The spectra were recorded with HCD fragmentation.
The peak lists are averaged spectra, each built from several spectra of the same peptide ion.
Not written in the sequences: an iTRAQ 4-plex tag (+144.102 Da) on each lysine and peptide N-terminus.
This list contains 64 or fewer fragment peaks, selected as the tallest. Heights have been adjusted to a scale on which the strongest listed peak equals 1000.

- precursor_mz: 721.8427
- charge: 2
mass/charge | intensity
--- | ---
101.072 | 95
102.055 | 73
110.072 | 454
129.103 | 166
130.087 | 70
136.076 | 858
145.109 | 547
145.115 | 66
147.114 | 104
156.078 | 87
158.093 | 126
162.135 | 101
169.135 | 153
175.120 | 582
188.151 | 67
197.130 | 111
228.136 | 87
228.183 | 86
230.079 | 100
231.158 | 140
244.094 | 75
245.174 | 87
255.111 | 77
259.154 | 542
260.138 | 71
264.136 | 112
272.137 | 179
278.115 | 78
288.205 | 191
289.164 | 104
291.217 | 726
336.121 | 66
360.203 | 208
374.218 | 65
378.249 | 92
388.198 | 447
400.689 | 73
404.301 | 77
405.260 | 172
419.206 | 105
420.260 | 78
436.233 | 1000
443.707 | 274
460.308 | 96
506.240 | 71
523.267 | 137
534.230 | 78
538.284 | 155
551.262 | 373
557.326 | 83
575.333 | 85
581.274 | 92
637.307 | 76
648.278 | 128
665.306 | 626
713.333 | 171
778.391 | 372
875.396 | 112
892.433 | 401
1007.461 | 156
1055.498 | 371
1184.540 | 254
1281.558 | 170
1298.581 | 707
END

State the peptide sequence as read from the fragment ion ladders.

The precursor at m/z 721.8427, charge 2+, has a neutral mass of 1441.671 Da.

From the C-terminus, the y series, with water plus one proton (19.018) as its origin:
y1 175.120: +156.102 = R
y2 289.164: +114.044 = N
y3 436.233: +147.069 = F
y 1055.498: +619.265 = unidentified residues
y 1184.540: +129.042 = E
What remains between the final y ion and the whole peptide (MH+)? 258.14 = N with the terminal +144.10

b ions in order from the N-terminus, measured from a proton (1.007):
b1 259.154: +258.147 = N with the terminal +144.10
b2 388.198: +129.044 = E
b3 551.262: +163.064 = Y
b4 665.306: +114.044 = N
b5 778.391: +113.085 = L/I
b6 892.433: +114.042 = N
b7 1007.461: +115.028 = D
Beyond the last b ion, up to the whole peptide (MH+, less water): 417.21 = unidentified residues

Answer: the peptide is NEYNLNDFNR, with calculated mass 1441.671 Da. Caveat: nothing in these steps tells L from I.

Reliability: near certain, 99%
Annotated peaks:
mz,ion
102.055,E immonium
136.076,Y immonium
145.109,whole tag
158.093,y1-NH3
175.120,y1
228.136,int. NL
230.079,int. ND
231.158,a1
259.154,b1
272.137,y2-NH3
278.115,int. YN
289.164,y2
360.203,a2
388.198,b2
419.206,y3-NH3
436.233,y3
523.267,a3
534.230,b3-NH3
551.262,b3
637.307,a4
648.278,b4-NH3
665.306,b4
713.333,precursor-NH3 2+
778.391,b5
892.433,b6
1007.461,b7
1055.498,y8
1184.540,y9